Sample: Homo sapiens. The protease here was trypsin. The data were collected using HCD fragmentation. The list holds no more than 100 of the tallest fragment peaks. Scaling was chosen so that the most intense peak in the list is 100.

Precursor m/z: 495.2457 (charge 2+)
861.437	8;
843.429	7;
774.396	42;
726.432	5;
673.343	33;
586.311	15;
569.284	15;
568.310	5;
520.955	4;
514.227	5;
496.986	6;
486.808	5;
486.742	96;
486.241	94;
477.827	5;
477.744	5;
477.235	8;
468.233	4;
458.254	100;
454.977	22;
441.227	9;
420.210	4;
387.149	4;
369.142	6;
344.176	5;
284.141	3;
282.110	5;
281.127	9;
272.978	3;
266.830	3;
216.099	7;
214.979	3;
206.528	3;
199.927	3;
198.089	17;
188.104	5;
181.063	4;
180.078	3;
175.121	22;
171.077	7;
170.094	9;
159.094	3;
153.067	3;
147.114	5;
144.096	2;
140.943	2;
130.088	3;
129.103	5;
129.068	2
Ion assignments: 175.12 (y1); 458.25 (y3); 586.31 (y4); 673.34 (y5); 774.40 (y6); 861.44 (y7); 216.10 (b2); 344.18 (y2-17); 441.23 (y3-17); 569.28 (y4-17); 843.43 (y7-18); 198.09 (b2-18); 387.15 (b4-17); 514.23 (b5-18); 188.10 (a2); 486.24 (prec-18^2+); 486.74 (prec-17^2+); 284.14 (int PW); 159.09 (imm. W)
Candidates, best first:
1. QSTSQPWR 99%
PTMs: none | Molecular formula: C42H64N14O14 | Bonds covered: 6 of 7 | Protein: snRNA-activating protein complex subunit 4 (SNAPC4, Q5SXM2) | Position in protein: 577-584